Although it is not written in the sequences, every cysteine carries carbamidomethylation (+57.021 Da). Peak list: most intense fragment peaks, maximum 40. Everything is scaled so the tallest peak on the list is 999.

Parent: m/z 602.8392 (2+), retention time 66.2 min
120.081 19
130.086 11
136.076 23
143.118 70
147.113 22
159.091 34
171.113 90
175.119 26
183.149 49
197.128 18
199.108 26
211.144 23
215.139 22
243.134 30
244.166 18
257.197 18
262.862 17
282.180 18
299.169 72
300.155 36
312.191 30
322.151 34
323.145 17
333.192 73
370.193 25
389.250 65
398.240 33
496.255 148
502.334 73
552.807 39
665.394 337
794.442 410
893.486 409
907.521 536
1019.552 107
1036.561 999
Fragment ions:
| m/z | ion |
|---|---|
| 130.086 | y1-NH3 |
| 136.076 | immonium Y |
| 147.113 | y1 |
| 159.091 | immonium W |
| 171.113 | a2 |
| 199.108 | b2 |
| 282.180 | int(PLA) |
| 299.169 | int(LAN) |
| 312.191 | b3 |
| 333.192 | y2 |
| 398.240 | int(ANLV) |
| 496.255 | y3 |
| 893.486 | y7 |
Assignment: TPLANLVYWK (confident)
Chemical formula: C59H89N13O14; Matched intensity: 25%; Organism: Chlamydomonas reinhardtii; Measured neutral mass: 1203.664 Da

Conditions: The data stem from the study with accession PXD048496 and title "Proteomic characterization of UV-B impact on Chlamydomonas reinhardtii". Origin (species): Chlamydomonas reinhardtii. The sample: material: cells, membrane-enriched pellet; treatment: control (UV-B blocked); time: 16 h; medium: High Salt Medium. The protease here was trypsin. Acquisition was done on Q Exactive HF.